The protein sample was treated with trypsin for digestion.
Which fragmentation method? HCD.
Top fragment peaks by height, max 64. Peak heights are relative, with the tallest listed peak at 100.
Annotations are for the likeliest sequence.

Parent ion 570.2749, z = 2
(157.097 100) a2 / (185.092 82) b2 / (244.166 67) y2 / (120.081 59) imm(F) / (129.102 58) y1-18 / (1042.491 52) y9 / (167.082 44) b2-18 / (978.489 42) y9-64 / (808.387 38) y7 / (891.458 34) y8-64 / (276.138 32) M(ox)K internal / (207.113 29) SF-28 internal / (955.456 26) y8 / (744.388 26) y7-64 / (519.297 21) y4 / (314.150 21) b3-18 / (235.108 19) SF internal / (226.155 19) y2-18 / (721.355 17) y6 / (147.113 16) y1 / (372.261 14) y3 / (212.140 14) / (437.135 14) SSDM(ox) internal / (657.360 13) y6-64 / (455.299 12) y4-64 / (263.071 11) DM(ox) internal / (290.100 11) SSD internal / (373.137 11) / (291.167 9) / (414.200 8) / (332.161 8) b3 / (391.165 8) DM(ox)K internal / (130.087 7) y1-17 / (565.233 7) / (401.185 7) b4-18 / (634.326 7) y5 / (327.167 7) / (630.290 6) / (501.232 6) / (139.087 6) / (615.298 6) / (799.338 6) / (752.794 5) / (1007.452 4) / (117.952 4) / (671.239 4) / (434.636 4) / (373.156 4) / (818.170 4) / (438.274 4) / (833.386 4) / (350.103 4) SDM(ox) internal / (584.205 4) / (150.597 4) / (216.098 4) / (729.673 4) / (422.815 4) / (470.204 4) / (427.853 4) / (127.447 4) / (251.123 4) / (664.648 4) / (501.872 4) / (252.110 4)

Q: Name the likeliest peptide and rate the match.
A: PSFSSDM(ox)KPK [firm, 99%]

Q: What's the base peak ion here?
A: For m/z 157.097, the assignment is a2: the first 2 residues (PS), charge 1+, minus CO.